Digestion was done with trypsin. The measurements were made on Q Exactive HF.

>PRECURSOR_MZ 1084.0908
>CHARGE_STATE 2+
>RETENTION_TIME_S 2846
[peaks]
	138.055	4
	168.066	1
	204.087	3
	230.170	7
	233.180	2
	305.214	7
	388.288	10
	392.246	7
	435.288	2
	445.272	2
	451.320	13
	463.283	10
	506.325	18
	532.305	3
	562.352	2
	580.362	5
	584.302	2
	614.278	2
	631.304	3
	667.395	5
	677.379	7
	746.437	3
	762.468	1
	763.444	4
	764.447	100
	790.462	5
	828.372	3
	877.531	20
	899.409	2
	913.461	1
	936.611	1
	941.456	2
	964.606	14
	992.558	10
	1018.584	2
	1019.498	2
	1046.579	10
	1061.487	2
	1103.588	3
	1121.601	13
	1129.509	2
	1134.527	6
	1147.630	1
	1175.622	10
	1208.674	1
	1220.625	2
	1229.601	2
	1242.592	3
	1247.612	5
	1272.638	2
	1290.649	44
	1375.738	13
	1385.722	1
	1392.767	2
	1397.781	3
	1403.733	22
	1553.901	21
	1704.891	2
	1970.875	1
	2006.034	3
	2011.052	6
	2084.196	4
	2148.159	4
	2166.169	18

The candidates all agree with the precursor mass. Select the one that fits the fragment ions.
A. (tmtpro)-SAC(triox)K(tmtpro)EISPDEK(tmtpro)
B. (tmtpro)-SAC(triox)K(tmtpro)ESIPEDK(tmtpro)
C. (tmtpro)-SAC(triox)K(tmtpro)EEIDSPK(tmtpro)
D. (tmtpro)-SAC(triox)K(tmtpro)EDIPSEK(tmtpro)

D, namely (tmtpro)-SAC(triox)K(tmtpro)EDIPSEK(tmtpro). Matched b and y fragment ions: 12 for A, 11 for B, 10 for C and 16 for D.

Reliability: highly likely
Peak assignments: y4+ (764.447); b6+ (1290.649); b7+ (1403.733); y8+ (1553.901); y5+ (877.531); y7+ (1121.601); a7+ (1375.738); y1+ (451.320); b5+ (1175.622); y6+ (992.558); b2+ (463.283); b4+ (1046.579); b1+ (392.246); cleaved tag (305.214); int. K(tmtpro)ED (677.379); y3+ (667.395); int. K(tmtpro)EDI (790.462); y2+ (580.362); y7-H2O+ (1103.588); int. C(triox)K(tmtpro)ED (828.372); y4-H2O+ (746.437); y9+ (1704.891); a4+ (1018.584); b3+ (614.278); int. C(triox)K(tmtpro) (584.302); b6-H2O+ (1272.638); b2-H2O+ (445.272); y2-H2O+ (562.352); a2+ (435.288); b7-H2O+ (1385.722); a5+ (1147.630)